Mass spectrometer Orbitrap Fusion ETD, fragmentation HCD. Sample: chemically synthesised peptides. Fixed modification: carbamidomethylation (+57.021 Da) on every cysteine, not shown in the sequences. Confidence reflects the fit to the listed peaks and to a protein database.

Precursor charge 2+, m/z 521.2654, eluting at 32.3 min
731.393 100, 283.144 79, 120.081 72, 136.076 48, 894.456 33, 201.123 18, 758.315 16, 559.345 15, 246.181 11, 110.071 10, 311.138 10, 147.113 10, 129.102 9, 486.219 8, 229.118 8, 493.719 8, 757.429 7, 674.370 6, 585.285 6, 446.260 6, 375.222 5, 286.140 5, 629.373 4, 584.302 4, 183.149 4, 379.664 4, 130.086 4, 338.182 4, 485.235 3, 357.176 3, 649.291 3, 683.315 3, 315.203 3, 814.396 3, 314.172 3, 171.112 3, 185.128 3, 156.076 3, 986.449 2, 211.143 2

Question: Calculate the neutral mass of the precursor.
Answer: Multiplying (m/z − 1.00728) by 2 gives a neutral mass of 1040.516 Da.

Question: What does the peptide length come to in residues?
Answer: 9 residues long.

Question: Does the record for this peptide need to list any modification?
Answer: No, there is none to report.

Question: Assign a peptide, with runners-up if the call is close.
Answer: FYGDLAEVK [0.99]

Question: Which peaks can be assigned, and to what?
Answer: 120.081 (Imm-F), 129.102 (y1-H2O), 130.086 (y1-NH3), 136.076 (Imm-Y), 147.113 (y1), 185.128 (internal LA), 201.123 (internal DL-CO), 229.118 (internal DL), 246.181 (y2), 283.144 (a2), 286.140 (internal GDL), 311.138 (b2), 314.172 (internal LAE), 357.176 (internal GDLA), 375.222 (y3), 446.260 (y4), 559.345 (y5), 649.291 (b6-H2O), 674.370 (y6), 731.393 (y7), 894.456 (y8)

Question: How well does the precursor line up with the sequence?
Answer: Expected m/z 521.2662; deviation -1.5 ppm.

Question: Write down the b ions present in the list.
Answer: b2.

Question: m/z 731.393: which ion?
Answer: m/z 731.393: y7, the last 7 residues (GDLAEVK), charge 1+.

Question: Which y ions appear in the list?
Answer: y1, y2, y3, y4, y5, y6, y7 and y8.